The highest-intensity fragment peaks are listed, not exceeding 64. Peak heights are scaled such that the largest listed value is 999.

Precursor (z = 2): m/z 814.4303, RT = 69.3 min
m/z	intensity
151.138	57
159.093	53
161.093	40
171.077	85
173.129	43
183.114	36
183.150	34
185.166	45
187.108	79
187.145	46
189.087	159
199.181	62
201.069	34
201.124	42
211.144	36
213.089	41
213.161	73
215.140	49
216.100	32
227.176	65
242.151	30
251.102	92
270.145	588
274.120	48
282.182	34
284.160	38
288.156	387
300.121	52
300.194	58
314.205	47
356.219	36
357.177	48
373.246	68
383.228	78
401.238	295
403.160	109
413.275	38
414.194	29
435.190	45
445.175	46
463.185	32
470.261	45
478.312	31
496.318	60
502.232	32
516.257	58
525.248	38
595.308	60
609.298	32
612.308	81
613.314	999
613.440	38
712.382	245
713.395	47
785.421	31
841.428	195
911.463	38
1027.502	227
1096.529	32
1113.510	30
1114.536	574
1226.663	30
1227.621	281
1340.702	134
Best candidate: TSVLLSWEVPDSYK(+4)
Assignment confidence: 0.99
Also possible: nothing close
Modified residues: a SILAC label on K14; Molecular formula: C75H110[2H]4N16O24; Monoisotopic mass: 1626.8443 Da; Error: +1.1 ppm; Intensity explained: 86%; Cleavages seen: 12 of 13; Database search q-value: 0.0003; Protein: Receptor-type tyrosine-protein phosphatase F (PTPRF, P10586); Organism: Homo sapiens; Precursor neutral mass: 1626.846 Da; Order not fixed by the main ion series: T1-S2
Ion assignments:
ion	m/z
y1	151.138
y2	314.205
y4	516.257
y5	613.314
y6	712.382
y7	841.428
y8	1027.502
y9	1114.536
y11	1340.702
b2	189.087
b3	288.156
b4	401.238
b11	1227.621
y5-H2O	595.308
y9-H2O	1096.529
b2-H2O	171.077
b3-H2O	270.145
b4-H2O	383.228
b5-H2O	496.318
a2	161.093
a4	373.246
LS-CO internal	173.129
LS-H2O internal	183.114
VL-CO internal	185.166
SV internal	187.108
LL-CO internal	199.181
LS internal	201.124
PD internal	213.089
VL internal	213.161
LL internal	227.176
SY internal	251.102
SW internal	274.120
SVL-H2O internal	282.182
PDS internal	300.121
SVL internal	300.194
SWE internal	403.160
SVLL internal	413.275
PDSY internal	463.185
SWEV internal	502.232
imm. W	159.093

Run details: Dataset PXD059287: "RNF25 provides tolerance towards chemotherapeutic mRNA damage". Species sampled: Homo sapiens. Proteolysis was carried out with trypsin. Acquisition: HCD on Q Exactive Plus.